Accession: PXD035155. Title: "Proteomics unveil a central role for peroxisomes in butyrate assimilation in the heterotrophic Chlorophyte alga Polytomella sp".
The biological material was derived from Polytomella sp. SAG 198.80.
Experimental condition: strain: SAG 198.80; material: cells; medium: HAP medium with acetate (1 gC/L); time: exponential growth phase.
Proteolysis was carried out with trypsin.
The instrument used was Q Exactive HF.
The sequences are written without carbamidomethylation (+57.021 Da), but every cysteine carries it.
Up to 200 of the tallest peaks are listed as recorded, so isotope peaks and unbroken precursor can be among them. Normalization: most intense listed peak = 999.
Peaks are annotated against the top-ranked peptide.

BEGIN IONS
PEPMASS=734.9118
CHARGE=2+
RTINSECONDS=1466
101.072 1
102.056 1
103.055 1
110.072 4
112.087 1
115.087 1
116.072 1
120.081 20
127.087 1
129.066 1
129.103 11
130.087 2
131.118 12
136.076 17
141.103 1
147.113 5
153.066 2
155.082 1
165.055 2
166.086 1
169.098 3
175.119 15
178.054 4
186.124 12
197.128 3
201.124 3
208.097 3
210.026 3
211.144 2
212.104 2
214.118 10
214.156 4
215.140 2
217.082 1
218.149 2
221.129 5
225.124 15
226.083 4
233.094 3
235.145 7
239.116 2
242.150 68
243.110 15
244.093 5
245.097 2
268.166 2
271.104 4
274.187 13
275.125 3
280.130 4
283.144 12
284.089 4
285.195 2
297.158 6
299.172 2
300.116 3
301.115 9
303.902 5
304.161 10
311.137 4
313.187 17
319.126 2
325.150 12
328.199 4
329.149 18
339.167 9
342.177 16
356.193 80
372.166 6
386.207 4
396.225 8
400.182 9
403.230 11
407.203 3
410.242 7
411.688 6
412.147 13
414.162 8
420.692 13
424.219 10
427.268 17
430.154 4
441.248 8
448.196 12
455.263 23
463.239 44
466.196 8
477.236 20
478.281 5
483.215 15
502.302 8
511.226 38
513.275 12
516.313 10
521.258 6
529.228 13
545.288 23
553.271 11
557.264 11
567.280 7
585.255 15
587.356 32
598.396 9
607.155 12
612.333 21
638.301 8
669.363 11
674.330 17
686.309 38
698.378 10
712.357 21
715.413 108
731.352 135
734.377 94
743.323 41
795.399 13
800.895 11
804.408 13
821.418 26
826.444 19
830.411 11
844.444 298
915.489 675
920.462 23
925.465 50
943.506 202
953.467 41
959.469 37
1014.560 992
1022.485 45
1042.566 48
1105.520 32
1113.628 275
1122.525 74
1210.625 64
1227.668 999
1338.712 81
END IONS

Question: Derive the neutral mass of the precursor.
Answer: M = (m/z − 1.00728) × 2 = 1467.809 Da.

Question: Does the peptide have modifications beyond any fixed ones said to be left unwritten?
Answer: None to report.

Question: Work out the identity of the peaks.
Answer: 175.119 -> y1 +R | 304.161 -> y2 +E | 403.230 -> y3 +V | 516.313 -> y4 +L | 587.356 -> y5 +A | 715.413 -> y6 +Q | 844.444 -> y7 +E | 915.489 -> y8 +A | 1014.560 -> y9 +V | 1113.628 -> y10 +V | 1227.668 -> y11 +N | 242.150 -> b2 +IQ | 356.193 -> b3 +N | 455.263 -> b4 +V | 386.207 -> y3-NH3 | 698.378 -> y6-NH3 | 826.444 -> y7-H2O | 1338.712 -> y12-NH3 | 669.363 -> y12-H2O++ | 225.124 -> b2-NH3 | 339.167 -> b3-NH3 | 214.156 -> a2 | 328.199 -> a3 | 427.268 -> a4 | 186.124 -> internal NV-CO | 214.118 -> internal NV | 243.110 -> internal QN | 313.187 -> internal NVV | 342.177 -> internal QNV | 400.182 -> internal AEQA | 441.248 -> internal QNVV | 101.072 -> imm(Q) | 102.056 -> imm(E) | 112.087 -> imm(R-NH3)

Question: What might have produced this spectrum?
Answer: IQNVVAEQALVER
Chance of being right: 99%